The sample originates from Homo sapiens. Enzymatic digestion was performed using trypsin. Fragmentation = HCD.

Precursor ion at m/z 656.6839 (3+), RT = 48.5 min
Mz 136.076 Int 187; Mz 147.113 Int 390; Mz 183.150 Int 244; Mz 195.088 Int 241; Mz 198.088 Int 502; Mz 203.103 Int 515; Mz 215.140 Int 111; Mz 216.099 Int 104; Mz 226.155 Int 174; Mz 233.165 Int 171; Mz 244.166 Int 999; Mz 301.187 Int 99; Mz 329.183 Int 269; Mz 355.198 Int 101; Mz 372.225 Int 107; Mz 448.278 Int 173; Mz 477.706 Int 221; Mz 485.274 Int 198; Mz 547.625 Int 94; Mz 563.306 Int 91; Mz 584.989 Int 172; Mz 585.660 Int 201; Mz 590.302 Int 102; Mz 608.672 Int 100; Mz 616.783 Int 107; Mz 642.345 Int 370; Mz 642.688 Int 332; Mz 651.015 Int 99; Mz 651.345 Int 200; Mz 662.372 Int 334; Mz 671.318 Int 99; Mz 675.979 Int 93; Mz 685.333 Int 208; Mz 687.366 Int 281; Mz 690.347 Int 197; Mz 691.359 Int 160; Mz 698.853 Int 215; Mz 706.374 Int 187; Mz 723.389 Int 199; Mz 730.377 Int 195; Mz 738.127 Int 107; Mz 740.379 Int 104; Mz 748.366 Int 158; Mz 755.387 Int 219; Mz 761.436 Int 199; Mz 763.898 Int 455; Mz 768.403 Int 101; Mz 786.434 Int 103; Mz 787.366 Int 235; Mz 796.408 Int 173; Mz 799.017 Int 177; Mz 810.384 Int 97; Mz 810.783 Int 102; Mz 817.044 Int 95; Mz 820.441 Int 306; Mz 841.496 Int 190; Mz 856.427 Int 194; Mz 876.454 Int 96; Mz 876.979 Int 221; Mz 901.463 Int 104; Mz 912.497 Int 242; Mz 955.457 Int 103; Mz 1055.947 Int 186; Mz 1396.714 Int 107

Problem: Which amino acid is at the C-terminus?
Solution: Lysine (K)

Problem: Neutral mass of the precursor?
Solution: Neutral mass = 3 × (m/z − 1.00728) = 1967.030 Da.

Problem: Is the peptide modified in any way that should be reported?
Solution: Yes, the peptide has carbamylation on the N-terminus.

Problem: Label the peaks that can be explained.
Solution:
  147.113 y1
  198.088 b2-H2O
  216.099 b2
  226.155 y2-H2O
  244.166 y2
  301.187 a3
  329.183 b3
  355.198 y3-NH3
  372.225 y3
  584.989 y15 3+
  608.672 y16 3+
  651.015 parent-NH3 3+
  651.345 parent-NH3 3+ 13C
  687.366 y6
  690.347 b12-NH3 2+
  698.853 b12 2+
  706.374 y12 2+
  740.379 b13-H2O 2+
  755.387 y13-NH3 2+
  763.898 y13 2+
  786.434 y7
  820.441 y14 2+
  841.496 b7
  876.979 y15 2+
  901.463 y8
  912.497 y16 2+
  1396.714 b12

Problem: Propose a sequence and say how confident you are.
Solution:
#1 [Carbamyl]-TALLDRKPEDVDTVQPK: near certain